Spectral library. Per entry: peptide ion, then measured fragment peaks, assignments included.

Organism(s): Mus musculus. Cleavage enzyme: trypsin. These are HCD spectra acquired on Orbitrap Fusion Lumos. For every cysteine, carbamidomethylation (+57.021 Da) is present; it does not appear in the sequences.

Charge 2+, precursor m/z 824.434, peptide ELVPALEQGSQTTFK
120.080(4%) [Imm-F]
126.054(30%)
127.038(10%)
129.102(6%) [y1-H2O]
130.086(3%) [y1-NH3]
136.075(4%)
138.054(35%)
141.102(7%) [int. PA-CO]
144.065(6%)
145.048(9%)
147.112(9%) [y1]
160.043(3%)
163.059(9%)
168.064(25%)
169.096(23%) [int. PA]
173.482(5%)
173.500(25%)
175.117(11%)
178.051(7%)
186.075(12%)
186.091(4%)
197.127(5%) [int. VP]
204.085(53%)
210.024(17%)
215.138(41%) [a2]
225.122(7%) [b2-H2O]
243.133(70%) [b2]
282.180(13%) [int. PAL]
286.058(7%)
288.591(4%)
294.180(6%) [y2]
314.115(6%)
342.202(6%) [b3]
366.138(4%)
383.230(5%)
385.156(6%)
395.232(5%) [y3]
403.160(3%)
411.223(15%) [int. PALE]
421.249(4%) [b4-H2O]
450.175(5%)
496.277(5%) [y4]
503.270(5%)
539.278(6%)
599.322(5%)
644.829(6%) [y12-H2O²⁺]
645.326(6%) [y12-NH3²⁺]
653.836(100%) [y12²⁺]
670.361(5%)
673.815(7%)
703.370(9%) [y13²⁺]
703.868(10%) [y13²⁺ iso1]
711.373(8%) [y6]
729.884(5%)
738.825(6%)
768.390(28%) [y7]
783.451(4%)
794.353(6%)
794.859(8%)
803.360(4%)
803.860(5%)
804.373(4%)
811.397(5%)
815.400(4%)
822.334(6%)
840.470(17%)
859.407(9%)
860.393(4%)
879.423(11%) [y8-NH3]
896.448(27%) [y8]
897.437(6%)
919.474(6%)
932.941(5%)
933.442(6%)
953.555(9%)
976.951(6%)
977.459(9%)
1007.478(6%) [y9-H2O]
1019.974(10%)
1020.462(8%)
1025.491(30%) [y9]
1058.473(7%)
1082.472(6%)
1083.483(8%)
1111.017(5%)
1113.581(11%)
1119.000(7%)
1119.523(10%)
1120.006(9%)
1127.516(14%)
1138.574(21%) [y10]
1169.542(4%)
1209.613(12%) [y11]
1229.058(9%)
1229.554(26%)
1244.603(6%)
1262.606(5%)
1289.647(6%) [y12-NH3]
1306.663(59%) [y12]
1476.654(5%)
Chance of being right: 99%

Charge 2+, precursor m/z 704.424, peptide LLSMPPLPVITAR
120.080(9%)
129.102(7%)
131.105(4%)
133.061(3%)
136.075(7%)
149.064(3%)
149.447(4%)
149.457(7%)
149.468(10%)
155.069(4%)
159.092(3%)
163.111(8%)
173.495(26%)
175.118(5%) [y1]
178.053(4%)
185.126(5%)
199.180(18%) [a2]
210.023(4%)
227.175(19%) [b2]
295.190(5%)
296.196(28%) [b3-H2O]
314.206(23%) [b3]
333.680(4%)
357.279(6%)
433.777(6%) [y8²⁺]
440.228(5%)
482.303(81%) [y9²⁺]
627.794(4%)
656.408(15%) [y6]
807.900(7%)
866.546(25%) [y8]
874.440(4%)
954.487(5%)
963.599(100%) [y9]
1181.669(11%) [y11]
Chance of being right: 99%

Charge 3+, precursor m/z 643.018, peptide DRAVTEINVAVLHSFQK
129.101(6%) [y1-H2O]
130.086(3%) [y1-NH3]
143.117(11%)
147.112(7%) [y1]
155.117(4%)
171.112(16%)
173.128(6%)
173.485(6%)
173.504(6%)
178.052(3%)
183.148(19%)
185.164(4%)
186.123(5%)
199.107(2%)
201.123(2%)
204.133(3%)
210.024(12%)
211.143(23%)
212.141(3%)
213.123(3%)
214.119(2%)
227.101(3%)
228.132(3%)
230.149(2%)
240.133(29%)
258.144(36%) [y2-NH3]
260.197(3%)
268.165(3%)
280.048(4%)
285.157(2%) [int. NVA]
324.227(6%)
325.222(18%)
333.177(2%)
343.233(17%)
345.157(2%)
353.217(10%)
356.145(6%)
371.229(4%)
388.253(2%)
393.211(2%) [b7²⁺]
395.263(2%)
422.245(3%) [y3]
429.746(4%) [y7²⁺]
442.237(3%) [b4]
443.231(3%)
445.276(11%)
450.233(5%) [b8²⁺]
457.253(31%)
461.235(3%)
465.265(4%) [y8²⁺]
469.227(4%)
499.766(8%) [b9²⁺]
509.271(8%) [y4]
513.793(2%)
514.298(2%)
535.289(3%) [b10²⁺]
557.799(63%)
559.364(3%)
571.816(3%) [y10²⁺]
574.316(2%)
628.322(2%) [y5-H2O]
633.341(2%)
637.679(2%)
646.331(12%) [y5]
654.311(5%) [b6-H2O]
672.330(26%) [b6]
687.400(9%)
734.344(3%)
739.393(2%)
757.425(2%) [a7]
759.417(11%) [y6]
767.398(5%) [b7-H2O]
785.415(12%) [b7]
791.372(32%)
816.446(5%)
835.443(2%)
836.956(2%)
858.485(10%) [y7]
873.508(2%)
882.454(2%) [b16-NH3²⁺]
890.960(2%) [b16²⁺]
891.470(3%)
895.479(3%)
899.457(30%) [b8]
904.456(42%)
911.472(3%)
913.286(3%)
913.499(100%)
929.519(17%) [y8]
998.525(3%) [b9]
1017.541(12%)
1021.490(2%)
1026.574(4%)
1028.591(3%) [y9]
1069.565(4%) [b10]
1113.631(3%)
1114.598(17%)
1168.625(3%) [b11]
1170.640(6%)
1171.638(6%)
Chance of being right: 99%

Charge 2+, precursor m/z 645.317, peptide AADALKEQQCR
129.102(14%)
135.291(4%)
141.066(6%)
158.092(22%) [y1-NH3]
173.494(100%)
175.118(16%) [y1]
181.492(5%)
186.087(15%)
196.075(5%)
199.201(5%)
225.098(7%)
227.435(6%)
231.097(11%)
239.150(10%)
240.133(6%)
244.165(20%)
258.107(15%) [b3]
270.107(6%)
301.128(12%)
305.857(6%)
329.145(17%) [b4]
360.141(9%)
373.668(6%)
410.909(7%)
424.707(10%) [y6²⁺]
425.202(8%)
433.210(6%)
517.265(12%)
574.278(8%) [y9²⁺]
628.300(29%)
636.326(11%)
636.811(33%) [precursor-NH3²⁺]
637.308(40%) [precursor-NH3²⁺ iso1]
720.310(28%) [y5]
746.327(85%)
777.372(9%)
848.402(27%) [y6]
857.369(8%)
875.366(24%)
961.504(10%)
963.444(9%)
1004.414(28%)
1034.474(17%)
1105.460(19%)
Chance of being right: 99%